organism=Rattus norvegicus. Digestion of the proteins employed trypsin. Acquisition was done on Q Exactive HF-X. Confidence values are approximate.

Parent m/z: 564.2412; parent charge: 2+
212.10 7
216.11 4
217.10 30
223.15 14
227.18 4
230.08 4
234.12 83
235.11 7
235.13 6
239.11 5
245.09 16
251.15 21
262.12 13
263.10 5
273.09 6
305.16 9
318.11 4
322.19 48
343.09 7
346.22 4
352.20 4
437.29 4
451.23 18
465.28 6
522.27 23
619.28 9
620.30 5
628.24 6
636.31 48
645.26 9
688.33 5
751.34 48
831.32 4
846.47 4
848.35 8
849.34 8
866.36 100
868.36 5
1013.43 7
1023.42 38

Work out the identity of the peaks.
y2: 322.19
y3: 451.23
y4: 522.27
y5: 636.31
y6: 751.34
y7: 866.36
y8: 1013.43
b2: 262.12
y2-17: 305.16
y5-17: 619.28
y7-18: 848.35
y7-17: 849.34
b2-17: 245.09
a2: 234.12
int(DN): 230.08

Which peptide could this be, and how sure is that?
NFDDNAEFR - very strong

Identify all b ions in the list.
b2.